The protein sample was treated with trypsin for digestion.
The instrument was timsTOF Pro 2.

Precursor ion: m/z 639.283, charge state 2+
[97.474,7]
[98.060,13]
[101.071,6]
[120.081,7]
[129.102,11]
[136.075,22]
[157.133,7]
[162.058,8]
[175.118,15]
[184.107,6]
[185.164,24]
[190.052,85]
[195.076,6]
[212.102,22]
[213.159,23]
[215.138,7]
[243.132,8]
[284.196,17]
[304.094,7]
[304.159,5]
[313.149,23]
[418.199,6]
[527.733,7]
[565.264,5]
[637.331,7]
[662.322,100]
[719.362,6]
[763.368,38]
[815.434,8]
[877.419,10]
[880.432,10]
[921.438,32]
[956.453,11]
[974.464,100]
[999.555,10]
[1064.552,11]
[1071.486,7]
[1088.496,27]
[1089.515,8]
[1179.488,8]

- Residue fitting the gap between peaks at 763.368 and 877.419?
  Measured gap 114.051 versus residue mass 114.043: a match to asparagine (N).

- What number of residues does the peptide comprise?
  Residue count: 10.

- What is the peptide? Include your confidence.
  {"[Acetyl]-M[Oxidation]NPNTPFNER": "high"}

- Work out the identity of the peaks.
  662.322 [y5], 974.464 [y8], 190.052 [b1], 763.368 [y6], 1088.496 [y9], 313.149 [int PNT], 212.102 [int NP], 175.118 [y1], 956.453 [y8-H2O], 877.419 [y7], 162.058 [a1], 304.094 [b2], 1071.486 [y9-NH3], 120.081 [F immonium], 184.107 [int NP-CO], 418.199 [y3], 304.159 [y2], 565.264 [y4]

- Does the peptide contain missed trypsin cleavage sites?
  Missed cleavages: none.

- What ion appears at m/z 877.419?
  m/z 877.419 corresponds to y7, i.e. the last 7 residues (NTPFNER), charge 1+.